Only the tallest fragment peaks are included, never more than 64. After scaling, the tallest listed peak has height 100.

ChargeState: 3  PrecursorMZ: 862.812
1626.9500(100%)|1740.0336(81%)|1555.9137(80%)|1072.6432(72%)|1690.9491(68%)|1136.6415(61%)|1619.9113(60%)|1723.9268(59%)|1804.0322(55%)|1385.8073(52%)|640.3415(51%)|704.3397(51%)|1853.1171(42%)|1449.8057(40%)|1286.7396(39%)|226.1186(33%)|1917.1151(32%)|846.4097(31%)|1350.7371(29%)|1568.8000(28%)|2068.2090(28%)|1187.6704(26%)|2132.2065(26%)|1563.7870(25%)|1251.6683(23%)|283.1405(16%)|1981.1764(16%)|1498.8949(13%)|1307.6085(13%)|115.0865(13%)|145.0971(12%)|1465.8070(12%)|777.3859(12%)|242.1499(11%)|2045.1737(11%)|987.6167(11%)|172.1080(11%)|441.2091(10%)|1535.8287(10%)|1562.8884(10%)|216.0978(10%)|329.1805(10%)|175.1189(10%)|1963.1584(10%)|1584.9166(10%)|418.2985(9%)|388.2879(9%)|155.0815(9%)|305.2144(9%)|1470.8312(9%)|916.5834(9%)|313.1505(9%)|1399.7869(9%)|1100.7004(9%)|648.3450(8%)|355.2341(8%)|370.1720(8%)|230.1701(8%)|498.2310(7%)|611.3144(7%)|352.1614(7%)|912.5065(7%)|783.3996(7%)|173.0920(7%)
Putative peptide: TAGPQSQLLAGIVVDK[+304.2071]PPSTM[+15.9949]R
Confidence: more likely than not
Alternatives: TAGPQSQLLAGIVVDK[+304.2071]P[+15.9949]PSTMR, less likely; TAGPQSQLLAGIVVDK[+304.2071]PP[+15.9949]STMR, less likely
These differ only in where the modification sits.
From protein: Gamma-adducin (Add3, Q62847) | Measured neutral mass: 2585.414 Da
Peak identities under the best match:
1626.9500(100%) "y13-CH4SO"|1740.0336(81%) "y14-CH4SO"|1555.9137(80%) "y12-CH4SO"|1072.6432(72%) "y7-CH4SO"|1690.9491(68%) "y13"|1136.6415(61%) "y7"|1619.9113(60%) "y12"|1723.9268(59%) "none"|1804.0322(55%) "y14"|1385.8073(52%) "y10-CH4SO"|640.3415(51%) "y6-CH4SO"|704.3397(51%) "y6"|1853.1171(42%) "y15-CH4SO"|1449.8057(40%) "y10"|1286.7396(39%) "y9-CH4SO"|226.1186(33%) "int(AGP)"|1917.1151(32%) "y15"|846.4097(31%) "none"|1350.7371(29%) "y9"|1568.8000(28%) "none"|2068.2090(28%) "y17-CH4SO"|1187.6704(26%) "y8-CH4SO"|2132.2065(26%) "y17"|1563.7870(25%) "none"|1251.6683(23%) "y8"|283.1405(16%) "int(GPQ)"|1981.1764(16%) "y16-CH4SO"|1498.8949(13%) "y11-CH4SO"|1307.6085(13%) "none"|115.0865(13%) "none"|145.0971(12%) "a2"|1465.8070(12%) "none"|777.3859(12%) "none"|242.1499(11%) "int(LAG)"|2045.1737(11%) "y16"|987.6167(11%) "none"|172.1080(11%) "none"|441.2091(10%) "int(PQSQ)"|1535.8287(10%) "none"|1562.8884(10%) "y11"|216.0978(10%) "none"|329.1805(10%) "int(SQL)"|175.1189(10%) "y1"|1963.1584(10%) "none"|1584.9166(10%) "none"|418.2985(9%) "none"|388.2879(9%) "none"|155.0815(9%) "b2-H2O"|305.2144(9%) "tag ion"|1470.8312(9%) "none"|916.5834(9%) "none"|313.1505(9%) "int(PQS)"|1399.7869(9%) "none"|1100.7004(9%) "none"|648.3450(8%) "none"|355.2341(8%) "int(QLL)"|370.1720(8%) "int(GPQS)"|230.1701(8%) "none"|498.2310(7%) "none"|611.3144(7%) "none"|352.1614(7%) "none"|912.5065(7%) "none"|783.3996(7%) "b8"|173.0920(7%) "b2"

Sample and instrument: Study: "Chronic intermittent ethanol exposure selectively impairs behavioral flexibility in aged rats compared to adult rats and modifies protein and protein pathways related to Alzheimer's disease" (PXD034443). Source organism: Rattus norvegicus. Enzymatic digestion was performed using trypsin. Instrument: Q Exactive HF.